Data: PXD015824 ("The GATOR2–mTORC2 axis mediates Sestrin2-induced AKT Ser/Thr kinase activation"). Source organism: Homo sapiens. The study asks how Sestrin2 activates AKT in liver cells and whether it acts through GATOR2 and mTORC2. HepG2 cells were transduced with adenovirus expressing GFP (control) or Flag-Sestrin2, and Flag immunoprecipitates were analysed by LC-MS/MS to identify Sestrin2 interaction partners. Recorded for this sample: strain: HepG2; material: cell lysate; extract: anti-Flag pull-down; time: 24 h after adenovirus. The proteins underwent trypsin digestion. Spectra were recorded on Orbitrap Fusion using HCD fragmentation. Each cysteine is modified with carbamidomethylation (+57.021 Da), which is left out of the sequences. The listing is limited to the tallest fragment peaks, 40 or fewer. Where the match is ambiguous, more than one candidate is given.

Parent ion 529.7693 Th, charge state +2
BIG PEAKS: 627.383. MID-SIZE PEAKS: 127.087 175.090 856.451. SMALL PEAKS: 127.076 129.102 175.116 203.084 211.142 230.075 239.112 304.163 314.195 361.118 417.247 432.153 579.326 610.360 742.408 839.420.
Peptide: AMNDPLLER
Estimated probability: 0.99
Formula: C44H75N13O15S | Theoretical neutral mass: 1057.5226 Da | Error: +1.3 ppm | Protein match: ATP-dependent RNA helicase DHX15 (DHX15, O43143) | Position in protein: 245-253 | Taxon: Homo sapiens | Neutral mass: 1057.524 Da | Termini: one end was not made by the enzyme | Residues whose order the peaks leave open: A1-M2, P5-L6
Explained peaks: y1 175.116, y2 304.163, y3 417.247, y5 627.383, y5^2+ 314.195, y6 742.408, y7 856.451, b2 203.084, b4 432.153, y5-NH3 610.360, y7-NH3 839.420, a2 175.090, internal PL 211.142, internal ND 230.075, internal MND 361.118